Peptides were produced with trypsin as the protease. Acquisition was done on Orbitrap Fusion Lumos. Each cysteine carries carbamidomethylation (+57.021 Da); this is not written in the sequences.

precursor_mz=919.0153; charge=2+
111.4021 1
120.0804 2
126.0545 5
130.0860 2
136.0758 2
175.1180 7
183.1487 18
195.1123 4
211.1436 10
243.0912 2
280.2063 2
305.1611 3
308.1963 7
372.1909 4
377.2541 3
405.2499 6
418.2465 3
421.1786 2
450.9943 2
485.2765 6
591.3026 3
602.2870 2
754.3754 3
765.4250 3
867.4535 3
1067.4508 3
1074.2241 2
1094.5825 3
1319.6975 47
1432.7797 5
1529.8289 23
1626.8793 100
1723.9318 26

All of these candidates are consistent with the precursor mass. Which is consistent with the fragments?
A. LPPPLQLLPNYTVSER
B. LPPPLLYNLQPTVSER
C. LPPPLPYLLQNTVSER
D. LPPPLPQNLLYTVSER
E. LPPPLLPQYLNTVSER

Candidate D: LPPPLPQNLLYTVSER. Matched b and y ions: 12 for A, 11 for B, 11 for C, 14 for D and 11 for E.

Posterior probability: 0.99
Fragment matches: 175.1180 y1+ | 591.3026 y5+ | 754.3754 y6+ | 867.4535 y7+ | 1094.5825 y9+ | 1319.6975 y11+ | 1432.7797 y12+ | 1529.8289 y13+ | 765.4250 y13++ | 1626.8793 y14+ | 1723.9318 y15+ | 211.1436 b2+ | 308.1963 b3+ | 405.2499 b4+ | 183.1487 a2+ | 280.2063 a3+ | 377.2541 a4+ | 195.1123 PP internal | 136.0758 imm Y